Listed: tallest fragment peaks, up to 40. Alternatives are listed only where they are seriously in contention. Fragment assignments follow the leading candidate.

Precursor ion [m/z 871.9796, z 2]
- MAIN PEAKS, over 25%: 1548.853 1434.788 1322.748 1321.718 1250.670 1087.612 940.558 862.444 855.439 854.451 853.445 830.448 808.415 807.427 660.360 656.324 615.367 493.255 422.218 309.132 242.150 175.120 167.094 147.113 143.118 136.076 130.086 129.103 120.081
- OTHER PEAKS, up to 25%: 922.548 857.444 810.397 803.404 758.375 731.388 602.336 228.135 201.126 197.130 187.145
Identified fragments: 175.120 y1, 940.558 y9, 1087.612 y10, 1250.670 y11, 1321.718 y12, 1434.788 y13, 1548.853 y14, 309.132 b2, 422.218 b3, 493.255 b4, 656.324 b5, 922.548 y9-H2O, 167.094 a1, 228.135 int. NI, 242.150 int. QI, 120.081 Imm-F, 136.076 Imm-Y
Matches:
* H[Carbamidomethyl]NIAYFPQIVSVAAR, 50%
* [Carbamidomethyl]-HNIAYFPQIVSVAAR, 40%
Protein: Isochorismatase domain-containing protein 2 (ISOC2, Q96AB3); Taxon: Homo sapiens

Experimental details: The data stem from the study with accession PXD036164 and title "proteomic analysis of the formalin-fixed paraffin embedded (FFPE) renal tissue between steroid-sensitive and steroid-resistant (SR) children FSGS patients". The sample derives from Homo sapiens. Sample conditions: material: kidney biopsy, formalin-fixed paraffin-embedded; clinical group: focal segmental glomerulosclerosis (children). The proteins were cleaved with trypsin. MS instrument: Q Exactive HF | fragmentation: HCD.